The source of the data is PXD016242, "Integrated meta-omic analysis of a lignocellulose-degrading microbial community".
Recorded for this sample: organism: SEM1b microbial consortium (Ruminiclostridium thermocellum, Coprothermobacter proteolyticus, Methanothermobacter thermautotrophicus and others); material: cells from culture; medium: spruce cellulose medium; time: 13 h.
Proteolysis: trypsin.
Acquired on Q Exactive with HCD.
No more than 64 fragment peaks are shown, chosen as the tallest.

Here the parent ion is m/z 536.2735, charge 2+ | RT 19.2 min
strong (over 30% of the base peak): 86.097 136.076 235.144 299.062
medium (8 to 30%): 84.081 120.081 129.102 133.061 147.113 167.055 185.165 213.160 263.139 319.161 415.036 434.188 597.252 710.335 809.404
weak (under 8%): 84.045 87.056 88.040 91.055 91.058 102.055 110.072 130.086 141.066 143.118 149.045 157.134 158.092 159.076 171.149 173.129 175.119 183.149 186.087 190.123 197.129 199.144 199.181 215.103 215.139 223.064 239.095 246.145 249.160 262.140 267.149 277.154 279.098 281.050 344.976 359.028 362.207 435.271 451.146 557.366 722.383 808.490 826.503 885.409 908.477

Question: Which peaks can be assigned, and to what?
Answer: 136.076 imm. Y, 235.144 a2, 86.097 imm. L/I, 263.139 b2, 809.404 y7, 319.161 y3, 597.252 y5, 129.102 y1-H2O, 710.335 y6, 434.188 y4, 84.081 imm. K-NH3, 185.165 internal VL-CO, 147.113 y1, 213.160 internal VL, 88.040 imm. D, 451.146 internal YDGD, 130.086 y1-NH3, 171.149 internal VV-CO, 262.140 y2, 249.160 internal LY-CO, 908.477 y8, 362.207 b3, 199.144 internal VV, 279.098 internal YD, 277.154 internal LY

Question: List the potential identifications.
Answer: YVVLYDGDK (0.99)

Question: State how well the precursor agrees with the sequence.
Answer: Error in ppm: +3.7 (calculated m/z 536.2715).